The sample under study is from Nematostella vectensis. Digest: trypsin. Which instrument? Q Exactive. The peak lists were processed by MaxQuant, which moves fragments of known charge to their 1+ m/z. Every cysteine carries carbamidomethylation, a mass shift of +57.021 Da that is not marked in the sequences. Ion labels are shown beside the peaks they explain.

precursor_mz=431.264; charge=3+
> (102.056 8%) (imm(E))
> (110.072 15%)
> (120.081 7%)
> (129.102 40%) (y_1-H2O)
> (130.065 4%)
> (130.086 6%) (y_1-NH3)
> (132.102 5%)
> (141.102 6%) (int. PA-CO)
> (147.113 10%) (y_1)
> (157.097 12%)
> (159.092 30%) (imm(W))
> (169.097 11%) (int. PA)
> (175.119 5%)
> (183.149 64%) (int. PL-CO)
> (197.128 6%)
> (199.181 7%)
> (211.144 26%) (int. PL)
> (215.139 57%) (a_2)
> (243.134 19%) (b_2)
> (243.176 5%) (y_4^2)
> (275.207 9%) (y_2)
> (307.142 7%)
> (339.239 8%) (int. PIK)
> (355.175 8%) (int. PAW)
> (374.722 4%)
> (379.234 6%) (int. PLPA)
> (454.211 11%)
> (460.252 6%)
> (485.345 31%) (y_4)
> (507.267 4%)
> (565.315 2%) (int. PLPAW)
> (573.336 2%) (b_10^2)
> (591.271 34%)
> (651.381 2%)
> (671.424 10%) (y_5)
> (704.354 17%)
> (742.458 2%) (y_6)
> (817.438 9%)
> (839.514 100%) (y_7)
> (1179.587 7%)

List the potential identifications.
LEPLPAWPIKK
Conf.: 0.99
Alternative assignments: none

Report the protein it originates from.
Lysosomal Pro-X carboxypeptidase (NEMVEDRAFT_v1g120931, A7SJW1), residues 243 to 253.